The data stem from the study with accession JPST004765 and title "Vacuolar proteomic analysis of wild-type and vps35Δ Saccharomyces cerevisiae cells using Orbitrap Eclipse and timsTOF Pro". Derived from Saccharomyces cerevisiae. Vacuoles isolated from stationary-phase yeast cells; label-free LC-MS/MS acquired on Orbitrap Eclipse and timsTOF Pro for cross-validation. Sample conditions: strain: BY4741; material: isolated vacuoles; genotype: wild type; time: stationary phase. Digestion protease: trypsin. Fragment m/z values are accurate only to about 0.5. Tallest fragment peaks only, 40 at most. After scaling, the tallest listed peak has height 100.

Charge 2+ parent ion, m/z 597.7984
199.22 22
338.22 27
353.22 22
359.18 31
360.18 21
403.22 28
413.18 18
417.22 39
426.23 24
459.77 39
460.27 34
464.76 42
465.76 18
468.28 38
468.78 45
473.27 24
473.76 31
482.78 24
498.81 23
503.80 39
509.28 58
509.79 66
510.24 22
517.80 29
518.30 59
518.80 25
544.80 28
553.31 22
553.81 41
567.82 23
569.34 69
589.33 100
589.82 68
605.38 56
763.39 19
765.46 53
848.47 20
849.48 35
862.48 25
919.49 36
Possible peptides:
1. WGDAPVHSIAAA, very strong, 99%
Share of listed intensity explained: 20%; Bond coverage: 6 of 11; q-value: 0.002; Protein match: Glycolipid 2-alpha-mannosyltransferase (KRE2, P27809); Position in protein: 359-370; Organism: Saccharomyces cerevisiae; Precursor neutral mass: 1193.582 Da; Order not fixed by the main ion series: W1-D3, P5-V6, S8-A10
Explained peaks:
359.18: b3
509.28: b5-H2O
517.80: b10 2+
553.31: b11 2+
569.34: y6
763.39: b7
765.46: y8